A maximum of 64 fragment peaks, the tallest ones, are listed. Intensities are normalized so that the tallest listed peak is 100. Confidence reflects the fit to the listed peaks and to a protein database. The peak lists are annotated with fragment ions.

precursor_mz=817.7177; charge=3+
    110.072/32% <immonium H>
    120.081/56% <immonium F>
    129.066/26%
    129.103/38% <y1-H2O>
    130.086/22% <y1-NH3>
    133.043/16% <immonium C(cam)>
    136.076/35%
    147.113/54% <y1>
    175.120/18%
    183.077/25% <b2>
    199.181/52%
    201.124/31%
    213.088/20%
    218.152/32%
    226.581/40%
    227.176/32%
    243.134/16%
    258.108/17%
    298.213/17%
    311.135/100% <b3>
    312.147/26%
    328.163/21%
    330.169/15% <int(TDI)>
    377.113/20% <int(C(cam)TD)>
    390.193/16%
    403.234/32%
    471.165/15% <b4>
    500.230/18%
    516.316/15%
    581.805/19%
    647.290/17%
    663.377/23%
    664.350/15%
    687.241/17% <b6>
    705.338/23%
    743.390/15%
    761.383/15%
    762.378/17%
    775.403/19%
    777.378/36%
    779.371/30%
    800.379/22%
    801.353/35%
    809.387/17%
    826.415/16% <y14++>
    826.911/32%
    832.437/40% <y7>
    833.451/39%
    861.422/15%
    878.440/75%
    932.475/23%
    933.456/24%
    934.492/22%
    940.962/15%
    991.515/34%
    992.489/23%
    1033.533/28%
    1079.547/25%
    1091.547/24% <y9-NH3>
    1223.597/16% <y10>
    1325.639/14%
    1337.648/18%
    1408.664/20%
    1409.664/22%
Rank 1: (pyro)-QAQC(cam)TDIVTDLDFEPHHNTVK
ID confidence: 90%
Modified residues: cyclisation to pyroglutamate on the N-terminus and carbamidomethylation on C4
Chemical formula: C105H159N29O37S
Monoisotopic mass: 2450.1172 Da
Explained intensity: 30%
Bond coverage: 8 of 20

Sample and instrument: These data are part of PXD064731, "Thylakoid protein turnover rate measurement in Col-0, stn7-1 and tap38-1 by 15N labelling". This sample is of Arabidopsis thaliana origin. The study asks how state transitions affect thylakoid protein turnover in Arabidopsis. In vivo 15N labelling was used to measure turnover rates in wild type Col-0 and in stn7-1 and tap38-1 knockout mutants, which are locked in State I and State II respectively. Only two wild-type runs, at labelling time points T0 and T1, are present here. The peptides come from proteins digested with trypsin. The mass spectrometer used was Orbitrap Exploris 240, with HCD as the fragmentation method.